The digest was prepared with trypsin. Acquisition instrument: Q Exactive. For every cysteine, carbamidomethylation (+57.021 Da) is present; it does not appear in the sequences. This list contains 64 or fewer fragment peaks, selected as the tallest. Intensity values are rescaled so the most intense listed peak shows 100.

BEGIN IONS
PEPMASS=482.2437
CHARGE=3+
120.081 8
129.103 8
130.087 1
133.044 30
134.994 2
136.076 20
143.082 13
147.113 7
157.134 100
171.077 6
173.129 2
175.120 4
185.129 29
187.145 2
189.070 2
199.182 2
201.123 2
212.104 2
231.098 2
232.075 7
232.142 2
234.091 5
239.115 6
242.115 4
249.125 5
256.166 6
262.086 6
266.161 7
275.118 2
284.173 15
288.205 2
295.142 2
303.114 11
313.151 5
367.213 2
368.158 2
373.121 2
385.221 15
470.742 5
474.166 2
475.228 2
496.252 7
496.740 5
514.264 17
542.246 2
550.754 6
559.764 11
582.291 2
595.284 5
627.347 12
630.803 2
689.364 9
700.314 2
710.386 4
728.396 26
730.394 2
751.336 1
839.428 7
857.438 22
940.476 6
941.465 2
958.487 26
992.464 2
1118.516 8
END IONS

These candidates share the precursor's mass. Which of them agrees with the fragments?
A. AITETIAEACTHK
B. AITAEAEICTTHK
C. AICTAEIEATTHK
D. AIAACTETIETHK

Answer D: AIAACTETIETHK. Number of matched b and y ions: 5 for A, 5 for B, 5 for C and 14 for D.

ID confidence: confident, 99%
Fragment ions: 129.103 y1-H2O; 130.087 y1-NH3; 133.044 imm(C(cam)); 143.082 internal AA; 147.113 y1; 157.134 a2; 185.129 b2; 231.098 internal TE; 232.075 internal AC; 234.091 internal CT-CO; 239.115 internal TH; 249.125 y4-NH3²⁺; 256.166 b3; 262.086 internal CT; 266.161 y2-H2O; 284.173 y2; 303.114 internal AAC; 367.213 y3-H2O; 368.158 internal ETH; 385.221 y3; 470.742 y8-H2O²⁺; 496.252 y4-H2O; 514.264 y4; 550.754 y9-H2O²⁺; 559.764 y9²⁺; 595.284 y10²⁺; 627.347 y5; 630.803 y11²⁺; 710.386 y6-H2O; 728.396 y6; 839.428 y7-H2O; 857.438 y7; 940.476 y8-H2O; 941.465 y8-NH3; 958.487 y8; 1118.516 y9